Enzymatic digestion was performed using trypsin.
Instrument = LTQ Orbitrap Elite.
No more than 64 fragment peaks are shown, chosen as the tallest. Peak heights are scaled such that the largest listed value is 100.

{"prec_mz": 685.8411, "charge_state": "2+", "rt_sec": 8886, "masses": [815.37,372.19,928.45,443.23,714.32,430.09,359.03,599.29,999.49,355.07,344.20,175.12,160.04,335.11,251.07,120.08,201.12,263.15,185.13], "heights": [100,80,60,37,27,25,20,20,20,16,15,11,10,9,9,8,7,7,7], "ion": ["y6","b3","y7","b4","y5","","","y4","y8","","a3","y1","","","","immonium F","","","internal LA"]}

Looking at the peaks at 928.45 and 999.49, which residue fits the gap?
The gap amounts to 71.04; the matching residue is alanine (A) at residue mass 71.04.

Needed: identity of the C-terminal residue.
Arginine, symbol R.

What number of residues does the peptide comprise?
Peptide length = 11 residues.

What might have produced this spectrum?
[-17.0265]-QFLALTDNFYR (confidence 99%)

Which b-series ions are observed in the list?
b3 and b4.

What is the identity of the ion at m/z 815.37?
The peak at m/z 815.37 is the ion y6, which here means the last 6 residues (TDNFYR), charge 1+.

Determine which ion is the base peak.
That peak, m/z 815.37, is y6: the last 6 residues (TDNFYR), charge 1+.